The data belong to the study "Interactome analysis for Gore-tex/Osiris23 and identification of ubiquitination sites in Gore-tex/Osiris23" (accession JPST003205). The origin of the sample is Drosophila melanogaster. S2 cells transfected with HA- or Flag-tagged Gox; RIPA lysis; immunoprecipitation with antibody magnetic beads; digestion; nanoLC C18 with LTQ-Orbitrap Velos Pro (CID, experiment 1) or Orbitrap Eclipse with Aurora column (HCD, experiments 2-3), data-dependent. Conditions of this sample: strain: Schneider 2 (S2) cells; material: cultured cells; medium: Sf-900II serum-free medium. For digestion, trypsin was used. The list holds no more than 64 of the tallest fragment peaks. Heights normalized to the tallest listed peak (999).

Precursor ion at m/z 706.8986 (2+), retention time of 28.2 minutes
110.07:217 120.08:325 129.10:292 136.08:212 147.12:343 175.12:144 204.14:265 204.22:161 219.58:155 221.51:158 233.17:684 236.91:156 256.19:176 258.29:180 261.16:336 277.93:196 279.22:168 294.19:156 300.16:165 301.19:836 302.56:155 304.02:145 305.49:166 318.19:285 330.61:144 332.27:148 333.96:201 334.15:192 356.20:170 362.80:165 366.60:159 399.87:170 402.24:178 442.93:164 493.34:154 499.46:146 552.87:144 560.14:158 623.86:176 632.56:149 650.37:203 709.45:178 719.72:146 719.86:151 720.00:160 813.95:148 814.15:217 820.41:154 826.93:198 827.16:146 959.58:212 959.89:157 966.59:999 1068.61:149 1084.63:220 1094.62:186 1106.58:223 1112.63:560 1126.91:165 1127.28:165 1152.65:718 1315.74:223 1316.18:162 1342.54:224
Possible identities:
- LFGEPTRPITPGK | near certain, 99%
Theoretical neutral mass: 1411.7823 Da; Precursor error: +0.2 ppm; Bonds covered: 8 of 12
Fragment matches:
110.07 217 ?
120.08 325 immonium F
129.10 292 y1-H2O
136.08 212 ?
147.12 343 y1
175.12 144 ?
204.14 265 y2
204.22 161 ?
219.58 155 ?
221.51 158 ?
233.17 684 a2
236.91 156 ?
256.19 176 ?
258.29 180 ?
261.16 336 b2
277.93 196 ?
279.22 168 ?
294.19 156 ?
300.16 165 ?
301.19 836 y3
302.56 155 ?
304.02 145 ?
305.49 166 ?
318.19 285 b3
330.61 144 ?
332.27 148 ?
333.96 201 ?
334.15 192 FGE internal
356.20 170 ?
362.80 165 ?
366.60 159 ?
399.87 170 ?
402.24 178 y4
442.93 164 ?
493.34 154 ?
499.46 146 ?
552.87 144 ?
560.14 158 ?
623.86 176 ?
632.56 149 ?
650.37 203 y12 2+
709.45 178 ?
719.72 146 ?
719.86 151 ?
720.00 160 ?
813.95 148 ?
814.15 217 ?
820.41 154 ?
826.93 198 ?
827.16 146 ?
959.58 212 ?
959.89 157 ?
966.59 999 y9
1068.61 149 ?
1084.63 220 a10
1094.62 186 b10-H2O
1106.58 223 ?
1112.63 560 b10
1126.91 165 ?
1127.28 165 ?
1152.65 718 y11
1315.74 223 ?
1316.18 162 ?
1342.54 224 ?